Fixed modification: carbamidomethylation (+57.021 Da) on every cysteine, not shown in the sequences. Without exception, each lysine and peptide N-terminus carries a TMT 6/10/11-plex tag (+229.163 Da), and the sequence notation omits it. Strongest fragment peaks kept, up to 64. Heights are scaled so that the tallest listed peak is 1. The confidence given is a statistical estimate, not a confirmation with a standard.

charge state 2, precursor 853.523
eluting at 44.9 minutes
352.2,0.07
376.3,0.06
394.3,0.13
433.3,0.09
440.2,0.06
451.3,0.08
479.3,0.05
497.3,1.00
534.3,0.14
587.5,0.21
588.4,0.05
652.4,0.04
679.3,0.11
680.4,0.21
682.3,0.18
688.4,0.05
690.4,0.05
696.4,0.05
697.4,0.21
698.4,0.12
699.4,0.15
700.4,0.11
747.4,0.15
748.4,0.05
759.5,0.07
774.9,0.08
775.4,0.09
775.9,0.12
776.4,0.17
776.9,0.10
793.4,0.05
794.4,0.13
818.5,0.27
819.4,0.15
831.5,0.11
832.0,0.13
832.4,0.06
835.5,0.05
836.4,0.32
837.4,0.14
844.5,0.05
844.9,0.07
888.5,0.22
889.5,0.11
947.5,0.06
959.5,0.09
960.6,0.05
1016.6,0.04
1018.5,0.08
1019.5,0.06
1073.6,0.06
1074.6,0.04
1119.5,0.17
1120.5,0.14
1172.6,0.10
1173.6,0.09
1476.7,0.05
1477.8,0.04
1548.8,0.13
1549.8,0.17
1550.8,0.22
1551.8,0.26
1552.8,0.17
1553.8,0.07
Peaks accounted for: 818.5 is y(7), 888.5 is b(4), 587.5 is b(1), 1119.5 is y(10), 747.4 is y(6), 819.4 is y(7) isotope, 534.3 is y(3), 1120.5 is y(10) isotope, 889.5 is b(4) isotope, 1172.6 is b(8), 433.3 is y(2), 1173.6 is b(8) isotope, 959.5 is b(5), 1018.5 is y(9), 759.5 is b(3), 1073.6 is b(7), 947.5 is y(8), 1019.5 is y(9) isotope, 376.3 is y(1), 588.4 is b(1) isotope, 844.5 is prec-H2O 2+, 688.4 is b(2), 748.4 is y(6) isotope, 960.6 is b(5) isotope, 690.4 is y(5), 1074.6 is b(7) isotope, 1016.6 is b(6)
Peptide: KTAEAGGVTGK
Estimated probability: 99%
Close rivals: none found
PTMs: only the fixed ones | Elemental formula: C66[13C]12H135N16[15N]3O22 | Share of listed intensity explained: 34% | Backbone bonds with an ion: 10 of 10 | Source protein: Poly [ADP-ribose] polymerase 1 (PARP1, P09874) | Position in protein: 87-97 | Residues whose order the peaks leave open: none

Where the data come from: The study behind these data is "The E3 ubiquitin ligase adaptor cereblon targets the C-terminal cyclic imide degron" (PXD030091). Organisms in this study: Homo sapiens and Bos taurus. Sample conditions: strain: HEK293T; material: cultured cells; extract: tryptic peptides, high-pH reversed-phase fraction; fraction: 14. Digestion: trypsin. Acquisition details: instrument Orbitrap Fusion Lumos, fragmentation CID. Fragment masses are of low resolution, good to about 0.5 m/z.